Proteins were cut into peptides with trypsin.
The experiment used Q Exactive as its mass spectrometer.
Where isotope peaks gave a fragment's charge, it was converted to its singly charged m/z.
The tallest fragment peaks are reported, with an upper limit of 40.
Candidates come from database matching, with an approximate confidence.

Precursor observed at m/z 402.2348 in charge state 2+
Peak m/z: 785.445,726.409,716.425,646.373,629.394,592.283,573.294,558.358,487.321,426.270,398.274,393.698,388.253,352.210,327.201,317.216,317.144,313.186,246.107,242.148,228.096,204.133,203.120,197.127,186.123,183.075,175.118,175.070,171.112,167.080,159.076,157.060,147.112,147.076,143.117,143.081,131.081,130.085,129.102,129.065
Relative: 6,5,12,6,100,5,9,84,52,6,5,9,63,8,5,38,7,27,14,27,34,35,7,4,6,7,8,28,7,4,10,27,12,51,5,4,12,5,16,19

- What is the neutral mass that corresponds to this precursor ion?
  Mass (neutral) 802.455 Da, computed as (m/z − 1.00728) × 2.

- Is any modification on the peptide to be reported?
  No modification to report.

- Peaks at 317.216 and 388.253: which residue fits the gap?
  The match is alanine (A): gap 71.037, residue mass 71.037.

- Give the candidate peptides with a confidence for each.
  SSAAVALGK
Assignment confidence: very high

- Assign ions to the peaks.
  {"147.112": "y1", "204.133": "y2", "317.216": "y3", "388.253": "y4", "487.321": "y5", "558.358": "y6", "629.394": "y7", "716.425": "y8", "175.070": "b2", "246.107": "b3", "317.144": "b4", "129.102": "y1-H2O", "130.085": "y1-NH3", "186.123": "y2-H2O", "157.060": "b2-H2O", "228.096": "b3-H2O", "147.076": "a2", "131.081": "internal SA-CO", "143.081": "internal AA", "143.117": "internal AV-CO", "159.076": "internal SA", "171.112": "internal AV", "242.148": "internal AAV", "313.186": "internal AAVA"}

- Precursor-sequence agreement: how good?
  By calculation the m/z is 402.2347, which means an error of +0.2 ppm.

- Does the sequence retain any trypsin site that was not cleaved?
  No missed cleavages.

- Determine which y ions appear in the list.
  y1, y2, y3, y4, y5, y6, y7 and y8.